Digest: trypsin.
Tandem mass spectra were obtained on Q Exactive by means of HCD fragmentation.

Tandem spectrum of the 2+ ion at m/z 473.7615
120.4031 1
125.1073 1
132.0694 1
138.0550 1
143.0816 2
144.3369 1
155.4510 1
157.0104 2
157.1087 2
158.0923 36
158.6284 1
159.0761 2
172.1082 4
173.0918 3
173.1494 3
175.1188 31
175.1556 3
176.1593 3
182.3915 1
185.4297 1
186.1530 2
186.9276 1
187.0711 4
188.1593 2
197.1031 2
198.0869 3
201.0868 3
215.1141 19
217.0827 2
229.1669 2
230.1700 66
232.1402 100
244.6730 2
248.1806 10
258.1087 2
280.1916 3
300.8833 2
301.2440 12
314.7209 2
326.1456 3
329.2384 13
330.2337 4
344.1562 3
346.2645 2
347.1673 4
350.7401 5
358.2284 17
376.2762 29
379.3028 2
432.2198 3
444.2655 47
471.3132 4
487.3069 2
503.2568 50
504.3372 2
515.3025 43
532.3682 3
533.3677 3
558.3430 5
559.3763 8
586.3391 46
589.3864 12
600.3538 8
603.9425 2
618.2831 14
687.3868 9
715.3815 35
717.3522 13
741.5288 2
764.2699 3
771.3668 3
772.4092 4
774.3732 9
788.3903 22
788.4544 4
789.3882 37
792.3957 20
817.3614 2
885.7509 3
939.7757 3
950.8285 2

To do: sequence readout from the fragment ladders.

The precursor appears at m/z 473.7615 with charge 2+; its neutral mass is 945.508 Da.

From a start of water plus a proton (19.018), the y ions read from the C-terminal end:
y1 175.1188: +156.1010 = R
y2 232.1402: +57.0214 = G
y4 432.2198: +200.0796 = possibly A + E
y5 503.2568: +71.0370 = A
y6 618.2831: +115.0263 = D
Going from the last y ion to the whole peptide (MH+): 328.23 = V with the terminal +229.16

b series, reading in from the N-terminus, initial value a proton (1.007):
b1 329.2384: +328.2311 = V with the terminal +229.16
b2 444.2655: +115.0271 = D
b3 515.3025: +71.0370 = A
b4 586.3391: +71.0366 = A
b5 715.3815: +129.0424 = E
b6 772.4092: +57.0277 = G
Whole peptide (MH+, less water) minus the last b ion: 156.10 = R

Matched peptide: (tmt)-VDAAEGR. Calculated mass: 945.508 Da.

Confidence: almost certain, 99%
Identified fragments: 232.14 [y2], 230.17 [cleaved tag], 503.26 [y5], 444.27 [b2], 586.34 [b4], 515.30 [b3], 158.09 [y1-NH3], 715.38 [b5], 175.12 [y1], 215.11 [y2-NH3], 618.28 [y6], 329.24 [b1], 301.24 [a1], 687.39 [a5], 558.34 [a4], 187.07 [DA internal], 772.41 [b6], 201.09 [AE internal], 173.09 [AE-CO internal], 432.22 [y4], 344.16 [y3-NH3], 258.11 [DAA internal], 487.31 [a3], 159.08 [DA-CO internal], 143.08 [AA internal], 157.11 [y1-H2O]